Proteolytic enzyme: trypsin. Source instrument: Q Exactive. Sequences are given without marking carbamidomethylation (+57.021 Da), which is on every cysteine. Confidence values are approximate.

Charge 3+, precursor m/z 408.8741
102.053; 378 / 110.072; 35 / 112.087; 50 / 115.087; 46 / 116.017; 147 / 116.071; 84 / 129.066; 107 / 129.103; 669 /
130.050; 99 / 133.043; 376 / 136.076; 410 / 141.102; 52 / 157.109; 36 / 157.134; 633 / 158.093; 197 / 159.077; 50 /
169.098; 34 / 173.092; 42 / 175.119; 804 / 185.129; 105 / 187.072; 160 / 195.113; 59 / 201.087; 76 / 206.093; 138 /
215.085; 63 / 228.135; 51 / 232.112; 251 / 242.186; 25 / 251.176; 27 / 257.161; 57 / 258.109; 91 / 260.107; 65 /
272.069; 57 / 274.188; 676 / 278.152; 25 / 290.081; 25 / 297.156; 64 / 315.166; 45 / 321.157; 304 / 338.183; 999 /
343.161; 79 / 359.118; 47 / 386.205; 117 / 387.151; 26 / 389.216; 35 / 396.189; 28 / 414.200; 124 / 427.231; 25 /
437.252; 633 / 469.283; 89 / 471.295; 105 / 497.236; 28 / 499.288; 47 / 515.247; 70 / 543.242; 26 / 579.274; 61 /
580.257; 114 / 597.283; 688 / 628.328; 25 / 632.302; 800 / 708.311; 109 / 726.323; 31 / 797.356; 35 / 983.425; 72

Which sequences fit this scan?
{"IKGEAECVYR": "98%"}

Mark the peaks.
338.183 y2; 175.119 y1; 597.283 y4; 437.252 y3; 136.076 Imm-Y; 133.043 Imm-C(cam); 321.157 y2-17; 232.112 int CV-28; 158.093 y1-17; 187.072 int GE; 386.205 int KGEA; 580.257 y4-17; 708.311 y5-18; 471.295 a5; 258.109 int GEA; 201.087 int EA; 983.425 y8; 260.107 int CV; 297.156 int KGE-18; 579.274 y4-18; 272.069 int EC-18; 141.102 b3-18^2+; 159.077 int GE-28; 112.087 Imm-R-17; 499.288 b5; 315.166 int KGE; 173.092 int EA-28; 157.109 y1-18; 797.356 y6; 726.323 y5; 387.151 int GEAE; 628.328 b6; 242.186 b2; 290.081 int EC

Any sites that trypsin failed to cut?
1 missed, following K2.

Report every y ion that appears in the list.
y1, y2, y3, y4, y5, y6 and y8.

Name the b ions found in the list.
b2, b5 and b6.